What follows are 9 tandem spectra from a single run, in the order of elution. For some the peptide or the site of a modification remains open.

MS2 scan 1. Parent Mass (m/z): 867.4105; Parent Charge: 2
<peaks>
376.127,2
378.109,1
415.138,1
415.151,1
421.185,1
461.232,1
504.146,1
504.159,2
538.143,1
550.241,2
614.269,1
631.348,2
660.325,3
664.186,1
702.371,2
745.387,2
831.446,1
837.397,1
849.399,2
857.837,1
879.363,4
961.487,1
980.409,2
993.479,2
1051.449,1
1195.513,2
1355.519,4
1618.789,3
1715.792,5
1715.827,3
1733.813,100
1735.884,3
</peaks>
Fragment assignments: [(461.23, "y4"), (631.35, "y6 +AV"), (745.39, "y14²⁺"), (1618.79, "y15 +E"), (660.33, "b6"), (415.15, "b4-H2O")]
Leading candidate: DESTKVDEAQAVQDAK, strong, 90%
Elemental formula: C70H116N20O31 | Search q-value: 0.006

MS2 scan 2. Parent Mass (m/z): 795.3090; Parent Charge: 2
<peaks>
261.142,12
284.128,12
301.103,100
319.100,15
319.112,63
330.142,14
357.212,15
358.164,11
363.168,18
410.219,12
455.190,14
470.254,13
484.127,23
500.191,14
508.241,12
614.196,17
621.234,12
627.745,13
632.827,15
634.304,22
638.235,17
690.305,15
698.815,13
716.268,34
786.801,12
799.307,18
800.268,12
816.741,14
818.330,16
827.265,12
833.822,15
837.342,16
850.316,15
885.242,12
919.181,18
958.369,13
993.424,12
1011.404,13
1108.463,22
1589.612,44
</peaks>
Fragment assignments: [(261.14, "y2 +EL"), (1108.46, "y9"), (716.27, "y11²⁺ +C[+57.0215]Y"), (319.11, "b3 +ASC[+57.0215]"), (358.16, "y3-H2O"), (627.75, "y10-NH3²⁺"), (786.80, "precursor-NH3²⁺"), (1589.61, "precursor")]
Leading candidate: ASC[+57.0215]YC[+57.0215]EGEEKDEL, strong, 90%
Elemental formula: C63H96N16O28S2 | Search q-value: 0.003

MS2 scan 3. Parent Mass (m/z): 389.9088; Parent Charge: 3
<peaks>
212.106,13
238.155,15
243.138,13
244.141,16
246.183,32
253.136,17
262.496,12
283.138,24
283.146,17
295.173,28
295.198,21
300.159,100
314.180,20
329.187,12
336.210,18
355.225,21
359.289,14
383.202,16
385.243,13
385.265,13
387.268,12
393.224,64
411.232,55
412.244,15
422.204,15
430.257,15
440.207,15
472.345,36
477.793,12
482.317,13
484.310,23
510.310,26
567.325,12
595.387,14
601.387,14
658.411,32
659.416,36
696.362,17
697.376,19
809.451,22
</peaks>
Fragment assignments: [(246.18, "y2 +VK"), (472.35, "y4 +LI"), (601.39, "y5 +E"), (658.41, "y6 +G"), (411.23, "b5"), (510.31, "b6 +V"), (567.33, "b7 +G"), (696.36, "b8 +E"), (809.45, "b9 +L"), (393.22, "b5-H2O"), (283.14, "int AGPG")]
Leading candidate: KAGPGVGELIVK, very strong, 99%
Elemental formula: C53H94N14O15 | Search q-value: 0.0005

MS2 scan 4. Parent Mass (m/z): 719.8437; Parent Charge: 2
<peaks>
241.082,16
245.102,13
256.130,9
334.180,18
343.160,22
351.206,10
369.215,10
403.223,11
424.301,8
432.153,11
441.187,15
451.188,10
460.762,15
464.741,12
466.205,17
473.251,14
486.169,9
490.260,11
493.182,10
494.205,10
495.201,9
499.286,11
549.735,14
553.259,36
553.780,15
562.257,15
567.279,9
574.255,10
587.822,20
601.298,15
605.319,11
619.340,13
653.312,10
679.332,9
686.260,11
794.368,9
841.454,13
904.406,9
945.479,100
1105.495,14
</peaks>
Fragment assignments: [(403.22, "y3 +QQK"), (490.26, "y4 +S"), (945.48, "y8"), (473.25, "y8²⁺"), (1105.50, "y9 +C[+57.0215]"), (553.26, "y9²⁺"), (334.18, "b3 +YGI"), (494.21, "b4 +C[+57.0215]"), (601.30, "y5-NH3")]
Leading candidate: YGIC[+57.0215]PMVQSQQK, strong, 90%
Elemental formula: C61H99N17O19S2 | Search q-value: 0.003

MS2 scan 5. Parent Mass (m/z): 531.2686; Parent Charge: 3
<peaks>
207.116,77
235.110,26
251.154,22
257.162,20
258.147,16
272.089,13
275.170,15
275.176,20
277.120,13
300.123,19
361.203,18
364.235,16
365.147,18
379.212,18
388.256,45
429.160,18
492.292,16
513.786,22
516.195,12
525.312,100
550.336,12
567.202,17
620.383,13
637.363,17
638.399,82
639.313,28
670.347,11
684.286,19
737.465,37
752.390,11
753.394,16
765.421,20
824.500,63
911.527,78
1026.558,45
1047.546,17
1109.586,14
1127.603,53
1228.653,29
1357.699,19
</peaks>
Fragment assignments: [(1026.56, "y9"), (513.79, "y9²⁺"), (1127.60, "y10 +T"), (1228.65, "y11 +T"), (1357.70, "y12 +E"), (235.11, "b2 +SF"), (1109.59, "y10-H2O"), (670.35, "y12-H2O²⁺"), (207.12, "a2"), (258.15, "int TVG")]
Leading candidate: SFETTVGYFGMKPK, weak, 60%; or FASYIDNYMVLQK, very weak, 5%
The evidence is split between these peptides.

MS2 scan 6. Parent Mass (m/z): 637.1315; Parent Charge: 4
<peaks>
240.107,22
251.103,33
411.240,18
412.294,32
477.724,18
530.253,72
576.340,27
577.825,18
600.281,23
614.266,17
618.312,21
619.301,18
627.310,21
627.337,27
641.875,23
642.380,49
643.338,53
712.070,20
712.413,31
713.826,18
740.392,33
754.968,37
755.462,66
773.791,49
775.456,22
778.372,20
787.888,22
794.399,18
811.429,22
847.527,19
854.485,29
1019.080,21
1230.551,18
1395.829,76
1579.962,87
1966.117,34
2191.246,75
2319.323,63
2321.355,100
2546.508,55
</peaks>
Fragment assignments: [(577.83, "y10²⁺"), (641.88, "y11²⁺ +K"), (1395.83, "y12 +L"), (754.97, "y13²⁺ +L"), (1579.96, "y14 +A"), (1966.12, "y18"), (1019.08, "y19²⁺ +A"), (712.07, "y20³⁺ +P"), (2191.25, "y21 +G"), (2319.32, "y22 +K"), (773.79, "y22³⁺"), (412.29, "b4")]
Leading candidate: IIKGPAGTDIALLKLDRPALINDK, strong, 90%
Elemental formula: C115H201N31O33 | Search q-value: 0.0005

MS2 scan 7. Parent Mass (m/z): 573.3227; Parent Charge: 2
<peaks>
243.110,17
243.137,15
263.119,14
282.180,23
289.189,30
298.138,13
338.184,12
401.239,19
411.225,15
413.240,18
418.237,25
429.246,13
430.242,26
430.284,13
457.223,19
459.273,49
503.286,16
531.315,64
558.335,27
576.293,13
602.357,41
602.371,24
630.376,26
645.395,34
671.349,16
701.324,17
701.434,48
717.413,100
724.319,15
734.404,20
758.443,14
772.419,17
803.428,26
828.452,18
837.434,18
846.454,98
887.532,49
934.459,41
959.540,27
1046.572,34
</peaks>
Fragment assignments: [(289.19, "y3 +AAK"), (418.24, "y4 +E"), (531.32, "y5 +L"), (630.38, "y6 +V"), (717.41, "y7 +S"), (846.45, "y8 +E"), (959.54, "y9 +L"), (1046.57, "y10 +S"), (828.45, "y8-H2O"), (282.18, "b3-H2O"), (411.23, "b4-H2O"), (413.24, "int VLEA")]
Leading candidate: VSLESVLEAAK, very strong, 99%
Elemental formula: C50H88N12O18 | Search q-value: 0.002

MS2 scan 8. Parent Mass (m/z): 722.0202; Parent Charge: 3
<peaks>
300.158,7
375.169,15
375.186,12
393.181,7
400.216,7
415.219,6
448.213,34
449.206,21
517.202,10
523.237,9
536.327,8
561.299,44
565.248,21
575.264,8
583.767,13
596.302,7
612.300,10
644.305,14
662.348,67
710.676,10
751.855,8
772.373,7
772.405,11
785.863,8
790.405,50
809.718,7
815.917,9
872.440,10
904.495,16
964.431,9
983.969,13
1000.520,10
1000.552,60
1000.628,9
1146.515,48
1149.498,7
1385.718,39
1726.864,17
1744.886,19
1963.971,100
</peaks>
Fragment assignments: [(448.21, "y4"), (561.30, "y5 +L"), (662.35, "y6 +T"), (790.41, "y7 +Q"), (1000.55, "y9 +PL"), (1385.72, "y12 +HFT"), (872.44, "y15²⁺ +NMI"), (1963.97, "y17 +GY"), (751.86, "b13²⁺"), (1726.86, "y15-NH3"), (517.20, "b5-H2O"), (523.24, "b9-H2O²⁺"), (1146.52, "b10-H2O"), (400.22, "int QTLG")]
Leading candidate: EAGYNMIHFTPLQTLGESR, strong, 90%
Elemental formula: C95H146N26O30S | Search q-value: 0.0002

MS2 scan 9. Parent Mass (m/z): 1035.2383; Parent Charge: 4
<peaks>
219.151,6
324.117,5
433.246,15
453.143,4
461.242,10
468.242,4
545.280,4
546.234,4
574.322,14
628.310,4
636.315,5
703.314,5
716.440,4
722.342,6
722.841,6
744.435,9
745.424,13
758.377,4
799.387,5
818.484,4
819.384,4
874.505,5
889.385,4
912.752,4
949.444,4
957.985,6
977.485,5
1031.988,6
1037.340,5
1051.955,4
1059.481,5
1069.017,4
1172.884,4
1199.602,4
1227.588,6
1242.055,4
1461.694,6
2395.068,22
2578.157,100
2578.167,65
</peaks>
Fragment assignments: [(703.31, "y5"), (1069.02, "y17²⁺"), (2578.17, "y21"), (461.24, "b4"), (574.32, "b5 +L"), (744.44, "b7 +GL"), (1461.69, "b14"), (219.15, "a2"), (433.25, "a4")]
Leading candidate: FVDVLGLEDESLSGVPSPC[+57.0215]C[+57.0215]AMMLLFPLTQQHEDFR, weak, 60%

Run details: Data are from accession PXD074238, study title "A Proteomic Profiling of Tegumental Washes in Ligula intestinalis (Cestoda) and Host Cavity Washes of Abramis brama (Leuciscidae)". The study characterises the host–parasite interface between Ligula intestinalis plerocercoids and their fish host, the common bream. Proteomes of tegumental washes from the parasite surface and of body cavity washes from infected and uninfected bream were compared, with each sample run in duplicate. Recorded for this sample: extract: PBS wash with protease inhibitors. Proteolysis was carried out with trypsin. The mass spectrometer was timsTOF Pro.